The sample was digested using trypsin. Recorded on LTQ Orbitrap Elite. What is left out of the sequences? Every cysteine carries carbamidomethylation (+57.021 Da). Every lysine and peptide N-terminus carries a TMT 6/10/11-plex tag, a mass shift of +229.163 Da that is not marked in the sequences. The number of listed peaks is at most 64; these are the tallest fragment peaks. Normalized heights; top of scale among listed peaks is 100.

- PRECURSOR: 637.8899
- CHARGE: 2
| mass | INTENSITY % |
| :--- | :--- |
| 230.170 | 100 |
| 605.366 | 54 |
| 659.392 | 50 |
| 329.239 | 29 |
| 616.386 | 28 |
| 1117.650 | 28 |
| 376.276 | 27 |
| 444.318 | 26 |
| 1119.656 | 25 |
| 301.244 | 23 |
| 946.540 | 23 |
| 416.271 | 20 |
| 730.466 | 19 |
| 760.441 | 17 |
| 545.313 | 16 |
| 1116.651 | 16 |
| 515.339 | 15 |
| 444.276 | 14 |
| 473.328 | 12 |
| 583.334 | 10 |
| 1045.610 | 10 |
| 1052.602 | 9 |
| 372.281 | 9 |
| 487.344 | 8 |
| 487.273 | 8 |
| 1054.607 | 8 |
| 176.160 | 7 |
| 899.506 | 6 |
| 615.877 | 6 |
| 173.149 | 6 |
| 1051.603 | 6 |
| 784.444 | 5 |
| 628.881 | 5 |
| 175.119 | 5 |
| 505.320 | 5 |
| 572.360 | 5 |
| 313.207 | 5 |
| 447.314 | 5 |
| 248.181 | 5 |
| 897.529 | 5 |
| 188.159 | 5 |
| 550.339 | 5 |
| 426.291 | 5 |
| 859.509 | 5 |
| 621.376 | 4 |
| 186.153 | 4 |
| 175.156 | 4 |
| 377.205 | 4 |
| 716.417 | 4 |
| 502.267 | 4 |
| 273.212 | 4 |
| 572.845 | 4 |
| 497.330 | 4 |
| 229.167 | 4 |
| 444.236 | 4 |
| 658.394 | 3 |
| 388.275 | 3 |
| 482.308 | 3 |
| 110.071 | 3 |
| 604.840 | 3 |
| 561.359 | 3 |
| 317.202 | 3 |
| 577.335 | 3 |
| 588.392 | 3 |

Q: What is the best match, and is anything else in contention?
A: VSVTPGEK (secure, 99%)

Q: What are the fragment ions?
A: 376.28 -> y1 | 505.32 -> y2 | 659.39 -> y4 | 760.44 -> y5 | 859.51 -> y6 | 946.54 -> y7 | 329.24 -> b1 | 416.27 -> b2 | 515.34 -> b3 | 616.39 -> b4 | 899.51 -> b7 | 545.31 -> y3-17 | 497.33 -> b3-18 | 301.24 -> a1 | 388.28 -> a2 | 487.34 -> a3 | 588.39 -> a4 | 628.88 -> prec-18^2+ | 230.17 -> intact tag

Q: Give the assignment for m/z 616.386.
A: The ion at m/z 616.386 is b4, corresponding to the first 4 residues (VSVT), charge 1+.